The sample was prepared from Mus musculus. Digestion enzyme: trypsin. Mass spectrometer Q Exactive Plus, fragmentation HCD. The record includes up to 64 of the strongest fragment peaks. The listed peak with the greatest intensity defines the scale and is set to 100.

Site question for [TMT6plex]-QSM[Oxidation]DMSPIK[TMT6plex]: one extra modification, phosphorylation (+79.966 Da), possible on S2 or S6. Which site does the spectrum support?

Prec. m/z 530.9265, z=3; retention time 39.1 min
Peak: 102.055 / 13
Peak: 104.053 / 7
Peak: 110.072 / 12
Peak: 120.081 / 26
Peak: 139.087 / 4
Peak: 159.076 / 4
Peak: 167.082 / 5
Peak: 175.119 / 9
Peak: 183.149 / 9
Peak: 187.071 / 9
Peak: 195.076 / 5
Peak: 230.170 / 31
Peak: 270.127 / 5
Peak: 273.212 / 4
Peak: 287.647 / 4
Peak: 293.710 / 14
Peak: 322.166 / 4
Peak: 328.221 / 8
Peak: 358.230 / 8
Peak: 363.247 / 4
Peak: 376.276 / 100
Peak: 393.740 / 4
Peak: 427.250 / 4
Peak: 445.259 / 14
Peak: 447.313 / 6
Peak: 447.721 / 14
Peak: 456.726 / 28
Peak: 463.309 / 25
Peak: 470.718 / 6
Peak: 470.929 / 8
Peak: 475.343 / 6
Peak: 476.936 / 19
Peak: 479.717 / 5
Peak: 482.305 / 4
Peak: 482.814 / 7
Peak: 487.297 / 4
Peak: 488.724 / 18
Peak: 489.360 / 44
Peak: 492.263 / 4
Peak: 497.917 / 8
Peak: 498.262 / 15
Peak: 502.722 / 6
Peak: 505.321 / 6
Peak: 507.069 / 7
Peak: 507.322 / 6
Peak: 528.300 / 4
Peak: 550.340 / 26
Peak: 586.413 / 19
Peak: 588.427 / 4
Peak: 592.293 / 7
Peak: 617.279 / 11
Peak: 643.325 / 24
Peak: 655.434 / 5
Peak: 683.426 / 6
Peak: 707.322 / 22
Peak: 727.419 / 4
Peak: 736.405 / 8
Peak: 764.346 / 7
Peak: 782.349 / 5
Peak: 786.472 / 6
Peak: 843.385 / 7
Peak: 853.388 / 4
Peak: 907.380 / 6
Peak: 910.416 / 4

The modified residue is S6: [TMT6plex]-QSM[Oxidation]DMS[Phospho]PIK[TMT6plex]. The modification must be on S6, not on S2, to fit b2 at 445.259, b3 at 592.293 and b4 at 707.322.

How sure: 0.99
Ion assignments: 376.276 [y1]; 489.360 [y2]; 586.413 [y3]; 293.710 [y3^2]; 617.279 [y8^2]; 358.230 [b1]; 445.259 [b2]; 592.293 [b3]; 707.322 [b4]; 655.434 [y4-98]; 328.221 [y4-98^2]; 786.472 [y5-98]; 393.740 [y5-98^2]; 427.250 [b2-18]; 528.300 [b3-64]; 643.325 [b4-64]; 907.380 [b6-98]; 498.262 [prec-98^3]; 104.053 [immonium M]; 230.170 [tag ion]